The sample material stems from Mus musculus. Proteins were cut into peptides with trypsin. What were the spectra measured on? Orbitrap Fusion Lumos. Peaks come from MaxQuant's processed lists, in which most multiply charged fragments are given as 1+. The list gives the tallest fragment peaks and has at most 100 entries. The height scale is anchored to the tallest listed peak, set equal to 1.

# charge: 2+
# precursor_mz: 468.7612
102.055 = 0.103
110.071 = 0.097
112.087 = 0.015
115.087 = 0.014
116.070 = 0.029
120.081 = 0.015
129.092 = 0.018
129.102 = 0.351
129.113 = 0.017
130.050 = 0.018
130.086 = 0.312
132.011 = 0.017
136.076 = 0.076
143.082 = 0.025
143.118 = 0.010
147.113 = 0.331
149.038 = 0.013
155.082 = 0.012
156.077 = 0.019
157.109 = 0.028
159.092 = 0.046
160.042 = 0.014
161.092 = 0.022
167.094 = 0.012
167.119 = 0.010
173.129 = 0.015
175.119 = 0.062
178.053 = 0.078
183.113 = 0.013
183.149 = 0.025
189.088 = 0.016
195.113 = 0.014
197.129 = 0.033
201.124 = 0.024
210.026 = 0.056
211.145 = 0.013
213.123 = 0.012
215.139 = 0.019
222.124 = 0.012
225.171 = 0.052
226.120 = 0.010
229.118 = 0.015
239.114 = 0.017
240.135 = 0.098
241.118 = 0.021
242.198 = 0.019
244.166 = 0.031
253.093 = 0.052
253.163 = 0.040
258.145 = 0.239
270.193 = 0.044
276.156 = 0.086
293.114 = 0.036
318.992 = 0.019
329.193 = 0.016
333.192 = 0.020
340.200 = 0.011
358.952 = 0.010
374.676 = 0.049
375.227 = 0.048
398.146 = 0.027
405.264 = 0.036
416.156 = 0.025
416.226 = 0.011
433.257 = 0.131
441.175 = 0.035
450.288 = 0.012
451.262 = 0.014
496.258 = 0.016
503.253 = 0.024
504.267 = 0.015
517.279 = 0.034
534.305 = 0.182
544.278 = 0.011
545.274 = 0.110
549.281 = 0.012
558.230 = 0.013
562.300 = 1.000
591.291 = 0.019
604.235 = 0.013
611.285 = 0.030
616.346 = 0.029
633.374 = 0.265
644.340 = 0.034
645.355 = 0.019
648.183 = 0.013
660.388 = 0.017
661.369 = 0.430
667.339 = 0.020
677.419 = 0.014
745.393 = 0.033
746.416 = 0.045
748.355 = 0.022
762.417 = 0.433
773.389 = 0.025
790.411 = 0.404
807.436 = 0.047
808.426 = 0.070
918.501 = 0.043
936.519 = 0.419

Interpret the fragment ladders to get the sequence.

The neutral mass is 935.508 Da for the 2+ precursor at m/z 468.7612.

y fragments, read from the C-terminus, starting with one water and one proton (19.018):
y1 147.113: +128.095 = K
y2 276.156: +129.043 = E
y3 375.227: +99.071 = V
y4 504.267: +129.040 = E
Final y -> MH+: 432.25 = a gap of unknown composition

b ladder, read from the N-terminal end, beginning with a proton (1.007):
b2 270.193: +269.186 = possibly L/I + R (order not shown)
b3 433.257: +163.064 = Y
b4 562.300: +129.043 = E
b5 661.369: +99.069 = V
b6 790.411: +129.042 = E
Gap between the last b ion and the whole peptide (MH+, less water): 128.09 = K

Partial sequence: <gap 269.186>YEVEK.

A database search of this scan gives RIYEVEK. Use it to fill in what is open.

269.186 = RI (calculated 269.185)
The peptide's calculated mass is 935.508 Da.

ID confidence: very high
Assignments: y1 at 147.113, y2 at 276.156, y3 at 375.227, y4 at 504.267, b2 at 270.193, b3 at 433.257, b4 at 562.300, b5 at 661.369, b6 at 790.411, y1-H2O at 129.102, y1-NH3 at 130.086, y2-H2O at 258.145, b3-NH3 at 416.226, b4-NH3 at 545.274, b5-NH3 at 644.340, b6-NH3 at 773.389, a1 at 129.113, a2 at 242.198, a3 at 405.264, a4 at 534.305, a5 at 633.374, a6 at 762.417, prec at 936.519, internal EV-CO at 201.124, internal EV at 229.118, internal YE at 293.114, imm. E at 102.055, imm. R-NH3 at 112.087, imm. Y at 136.076